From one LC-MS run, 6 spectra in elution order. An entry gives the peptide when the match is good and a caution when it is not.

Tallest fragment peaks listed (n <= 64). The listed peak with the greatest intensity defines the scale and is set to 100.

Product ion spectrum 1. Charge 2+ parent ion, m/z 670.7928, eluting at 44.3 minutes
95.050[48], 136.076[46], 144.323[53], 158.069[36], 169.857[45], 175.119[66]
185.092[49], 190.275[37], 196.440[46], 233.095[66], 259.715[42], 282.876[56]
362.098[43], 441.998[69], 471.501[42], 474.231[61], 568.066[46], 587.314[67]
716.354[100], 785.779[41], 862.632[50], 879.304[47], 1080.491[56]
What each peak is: 175.119 (y1+) | 474.231 (y4+) | 587.314 (y5+) | 716.354 (y6+) | 1080.491 (y9+) | 233.095 (a2+) | 136.076 (imm. Y)
Best candidate: EMNSYEISPDR
Chance of being right: 0.99
PTMs: none; Share of listed intensity explained: 38%

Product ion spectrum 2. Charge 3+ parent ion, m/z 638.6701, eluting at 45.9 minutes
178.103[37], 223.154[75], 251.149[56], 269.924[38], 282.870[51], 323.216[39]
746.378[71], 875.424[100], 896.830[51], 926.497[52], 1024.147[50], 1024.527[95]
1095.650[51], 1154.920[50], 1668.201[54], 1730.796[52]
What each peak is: 746.378 (y7+) | 875.424 (y8+) | 926.497 (b8+)
Best candidate: KLEQEALNLEGAEEGRK
Chance of being right: 0.60
Also possible: none of these 0.40

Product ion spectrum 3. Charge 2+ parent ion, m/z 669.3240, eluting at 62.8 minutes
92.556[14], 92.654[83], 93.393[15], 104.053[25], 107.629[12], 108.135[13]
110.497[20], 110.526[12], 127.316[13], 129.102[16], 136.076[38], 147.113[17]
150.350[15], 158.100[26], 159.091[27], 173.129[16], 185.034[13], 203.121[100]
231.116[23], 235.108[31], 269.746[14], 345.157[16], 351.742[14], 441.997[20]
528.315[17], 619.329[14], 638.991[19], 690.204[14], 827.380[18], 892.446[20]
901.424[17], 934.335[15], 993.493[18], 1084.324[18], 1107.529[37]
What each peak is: 147.113 (y1+) | 619.329 (y5+) | 892.446 (y7+) | 993.493 (y8+) | 1107.529 (y9+) | 231.116 (b2+) | 345.157 (b3+) | 129.102 (y1-H2O+) | 203.121 (a2+) | 104.053 (imm. M)
Best candidate: MVNTC(+57.02)LTEELK
Chance of being right: 0.99
PTMs: carbamidomethylation on C5; Share of listed intensity explained: 36%; Species: Sparus aurata

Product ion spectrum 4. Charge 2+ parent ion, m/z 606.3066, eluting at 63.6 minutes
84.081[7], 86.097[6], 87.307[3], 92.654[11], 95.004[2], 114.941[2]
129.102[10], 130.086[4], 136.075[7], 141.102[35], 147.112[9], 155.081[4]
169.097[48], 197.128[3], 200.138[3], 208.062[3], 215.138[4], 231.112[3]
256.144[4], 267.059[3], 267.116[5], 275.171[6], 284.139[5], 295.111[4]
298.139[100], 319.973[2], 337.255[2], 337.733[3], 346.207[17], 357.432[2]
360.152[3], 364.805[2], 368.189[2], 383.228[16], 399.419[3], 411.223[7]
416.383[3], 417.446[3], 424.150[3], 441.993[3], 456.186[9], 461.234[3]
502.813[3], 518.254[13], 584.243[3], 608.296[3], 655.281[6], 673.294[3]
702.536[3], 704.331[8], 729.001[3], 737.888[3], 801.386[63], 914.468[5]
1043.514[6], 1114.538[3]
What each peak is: 147.112 (y1+) | 275.171 (y3+) | 346.207 (y4+) | 461.234 (y5+) | 518.254 (y6+) | 704.331 (y7+) | 801.386 (y8+) | 914.468 (y9+) | 1043.514 (y10+) | 169.097 (b2+) | 298.139 (b3+) | 411.223 (b4+) | 129.102 (y1-H2O+) | 130.086 (y1-NH3+) | 200.138 (y2-H2O+) | 141.102 (a2+) | 383.228 (a4+) | 256.144 (int. PW-CO) | 284.139 (int. PW) | 456.186 (int. PWGD) | 584.243 (int. PWGDAG) | 84.081 (imm. K-NH3) | 86.097 (imm. L/I)
Best candidate: PAEIPWGDAGAK
Chance of being right: 0.90
PTMs: none; Share of listed intensity explained: 77%

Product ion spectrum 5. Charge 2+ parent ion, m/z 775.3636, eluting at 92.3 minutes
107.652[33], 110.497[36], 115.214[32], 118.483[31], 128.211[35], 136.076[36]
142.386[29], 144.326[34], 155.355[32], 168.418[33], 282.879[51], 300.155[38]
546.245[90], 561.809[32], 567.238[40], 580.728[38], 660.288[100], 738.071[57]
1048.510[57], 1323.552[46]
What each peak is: 546.245 (y4+) | 660.288 (y5+) | 1048.510 (y8+) | 1323.552 (y10+)
Best candidate: LLC(+57.02)DFLQNPNC(+57.02)R
Chance of being right: 0.90
PTMs: carbamidomethylation on C3 and carbamidomethylation on C11; Share of listed intensity explained: 33%

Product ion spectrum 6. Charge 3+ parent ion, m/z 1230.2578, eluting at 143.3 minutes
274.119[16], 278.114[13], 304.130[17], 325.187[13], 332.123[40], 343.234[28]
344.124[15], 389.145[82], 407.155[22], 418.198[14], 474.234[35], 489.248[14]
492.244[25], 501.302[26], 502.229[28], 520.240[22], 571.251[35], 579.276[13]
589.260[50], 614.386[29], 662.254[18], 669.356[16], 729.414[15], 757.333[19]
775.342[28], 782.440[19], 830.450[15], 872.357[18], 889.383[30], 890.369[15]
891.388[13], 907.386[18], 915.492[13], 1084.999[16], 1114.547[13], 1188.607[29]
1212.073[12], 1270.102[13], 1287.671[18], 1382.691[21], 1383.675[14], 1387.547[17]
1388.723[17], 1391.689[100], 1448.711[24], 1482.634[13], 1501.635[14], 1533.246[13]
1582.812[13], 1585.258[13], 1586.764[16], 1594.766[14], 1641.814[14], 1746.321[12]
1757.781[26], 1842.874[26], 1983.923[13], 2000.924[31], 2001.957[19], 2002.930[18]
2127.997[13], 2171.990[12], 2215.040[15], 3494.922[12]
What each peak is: 343.234 (y3+) | 501.302 (y5+) | 614.386 (y6+) | 729.414 (y7+) | 915.492 (y8+) | 1188.607 (y10+) | 1287.671 (y11+) | 1388.723 (y12+) | 1842.874 (y16+) | 2000.924 (y18+) | 1391.689 (y26++) | 1448.711 (y27++) | 1585.258 (y29++) | 1641.814 (y30++) | 407.155 (b4+) | 520.240 (b5+) | 907.386 (b8+) | 1983.923 (y18-NH3+) | 1382.691 (y26-H2O++) | 1533.246 (y28-NH3++) | 332.123 (b3-H2O+) | 389.145 (b4-H2O+) | 502.229 (b5-H2O+) | 589.260 (b6-H2O+) | 775.342 (b7-H2O+) | 889.383 (b8-H2O+) | 890.369 (b8-NH3+) | 492.244 (a5+) | 274.119 (int. SW) | 278.114 (int. GYG) | 325.187 (int. PNL) | 474.234 (int. TVC(+57.02)L)
Best candidate: EGYGLSWNPNLSGSLLSASDDHTVC(+57.02)LWDISAVPK
Chance of being right: 0.90
PTMs: carbamidomethylation on C25; Share of listed intensity explained: 63%; Species: Sparus aurata

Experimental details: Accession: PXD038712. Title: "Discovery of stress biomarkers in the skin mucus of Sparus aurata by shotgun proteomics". The biological material was derived from Sparus aurata. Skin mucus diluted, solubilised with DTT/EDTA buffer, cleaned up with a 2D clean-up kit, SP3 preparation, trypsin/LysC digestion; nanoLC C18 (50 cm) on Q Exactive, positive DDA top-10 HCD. Digest: trypsin. The peptides were measured on Q Exactive.